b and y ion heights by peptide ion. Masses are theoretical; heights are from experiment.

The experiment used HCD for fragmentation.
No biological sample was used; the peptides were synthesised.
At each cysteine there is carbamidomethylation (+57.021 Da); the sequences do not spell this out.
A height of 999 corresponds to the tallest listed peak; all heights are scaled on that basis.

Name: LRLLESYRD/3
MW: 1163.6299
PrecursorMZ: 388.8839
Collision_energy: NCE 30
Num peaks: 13
134.0448 30 y1
192.1419 30 b3^2
227.1082 20 y3^2
270.1924 539 b2
270.6243 30 y4^2
290.1459 210 y2
383.2765 649 b3
453.2092 320 y3
496.3606 549 b4
526.2802 80 y8^2
540.2413 999 y4
625.4032 170 b5
669.2839 320 y5

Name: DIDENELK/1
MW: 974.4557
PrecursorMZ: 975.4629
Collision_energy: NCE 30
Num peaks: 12
147.1128 100 y1
229.1183 220 b2
260.1969 300 y2
344.1452 250 b3
389.2395 220 y3
473.1878 270 b4
503.2824 440 y4
587.2308 310 b5
632.3250 450 y5
716.2733 999 b6
747.3519 330 y6
860.4360 130 y7

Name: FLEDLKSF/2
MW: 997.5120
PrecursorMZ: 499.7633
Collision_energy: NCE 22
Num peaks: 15
166.0863 80 y1
253.1183 70 y2
261.1598 509 b2
381.2133 60 y3
390.2024 70 b3
417.2238 10 b7^2
426.2291 60 y7^2
494.2973 100 y4
505.2293 40 b4
609.3243 180 y5
618.3134 30 b5
738.3668 999 y6
746.4083 20 b6
833.4404 40 b7
851.4509 140 y7

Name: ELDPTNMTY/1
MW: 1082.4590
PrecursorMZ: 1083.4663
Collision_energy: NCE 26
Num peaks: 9
283.1288 40 y2
358.1609 70 b3
414.1693 20 y3
528.2123 130 y4
670.3043 180 b6
726.3127 999 y6
801.3447 819 b7
841.3397 200 y7
902.3924 470 b8

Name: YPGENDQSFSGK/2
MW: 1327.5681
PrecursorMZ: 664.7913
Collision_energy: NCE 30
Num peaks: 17
147.1128 30 y1
204.1343 80 y2
261.1234 60 b2
291.1663 100 y3
318.1448 20 b3
438.2347 40 y4
447.1874 30 b4
525.2667 70 y5
583.2596 999 y11^2
653.3253 70 y6
676.2573 30 b6
768.3522 40 y7
882.3952 110 y8
891.3479 10 b8
1011.4378 50 y9
1068.4592 300 y10
1165.5120 80 y11

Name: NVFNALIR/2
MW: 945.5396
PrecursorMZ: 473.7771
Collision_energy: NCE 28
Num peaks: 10
175.1190 30 y1
214.1186 200 b2
288.2030 30 y2
361.1870 40 b3
367.2214 20 y6^2
401.2871 40 y3
472.3242 60 y4
586.3671 200 y5
733.4355 999 y6
832.5040 20 y7